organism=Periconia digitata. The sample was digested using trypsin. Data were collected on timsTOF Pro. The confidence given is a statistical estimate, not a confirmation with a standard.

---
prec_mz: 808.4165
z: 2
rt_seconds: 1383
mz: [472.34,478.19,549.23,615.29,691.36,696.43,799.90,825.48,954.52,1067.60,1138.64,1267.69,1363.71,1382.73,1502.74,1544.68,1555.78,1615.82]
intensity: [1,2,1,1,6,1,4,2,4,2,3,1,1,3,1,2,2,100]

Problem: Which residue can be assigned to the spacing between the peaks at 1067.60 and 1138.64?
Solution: Spacing 71.04 -> alanine (A), residue mass 71.04.

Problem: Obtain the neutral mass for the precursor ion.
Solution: Neutral mass: 1614.818 Da; formula: (m/z − 1.00728) × 2.

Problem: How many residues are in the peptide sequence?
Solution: 14 residues in total.

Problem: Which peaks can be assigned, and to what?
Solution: 472.34 y4, 696.43 y6, 825.48 y7, 954.52 y8, 1067.60 y9, 1138.64 y10, 1267.69 y11, 691.36 y12²⁺, 478.19 b4, 549.23 b5, 1363.71 y12-H2O, 799.90 prec-NH3²⁺, 1615.82 prec

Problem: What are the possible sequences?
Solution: AYNEALEEHSILVK (99%)